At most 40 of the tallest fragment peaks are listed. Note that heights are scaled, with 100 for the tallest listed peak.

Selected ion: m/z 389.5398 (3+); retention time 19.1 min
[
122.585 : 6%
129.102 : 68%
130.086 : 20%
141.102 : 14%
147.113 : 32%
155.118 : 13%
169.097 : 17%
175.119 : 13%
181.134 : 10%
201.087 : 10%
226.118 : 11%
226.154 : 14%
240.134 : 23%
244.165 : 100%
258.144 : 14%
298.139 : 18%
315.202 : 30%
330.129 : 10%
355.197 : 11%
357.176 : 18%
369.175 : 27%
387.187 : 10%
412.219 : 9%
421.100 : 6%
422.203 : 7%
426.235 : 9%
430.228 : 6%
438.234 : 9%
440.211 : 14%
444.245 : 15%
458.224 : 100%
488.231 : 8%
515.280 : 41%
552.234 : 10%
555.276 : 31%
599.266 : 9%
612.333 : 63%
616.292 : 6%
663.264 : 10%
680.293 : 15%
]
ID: KEEAPPAEAPK (prob. 99%)
Formula: C51H83N13O18
Error: -0.3 ppm
Explained intensity: 82%
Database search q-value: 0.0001
Observed mass: 1165.598 Da
Order not shown by the fragments: K1-E2
Annotated peaks: 244.165 (y2) | 458.224 (b4) | 129.102 (y1-H2O) | 612.333 (y6) | 515.280 (y5) | 147.113 (y1) | 555.276 (b5) | 315.202 (y3) | 369.175 (b3-H2O) | 240.134 (b2-H2O) | 130.086 (y1-NH3) | 298.139 (int EAP) | 169.097 (int AP) | 444.245 (y4) | 226.154 (y2-H2O) | 141.102 (int AP-CO) | 440.211 (b4-H2O) | 258.144 (b2) | 355.197 (y7++) | 387.187 (b3) | 330.129 (int EEA) | 201.087 (int EA) | 426.235 (y4-H2O) | 430.228 (a4) | 122.585 (y2++)

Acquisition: Sampled organism(s): Marchantia polymorpha. Proteolytic enzyme: trypsin. For these measurements the instrument was Orbitrap Exploris 480 and fragmentation was done by HCD.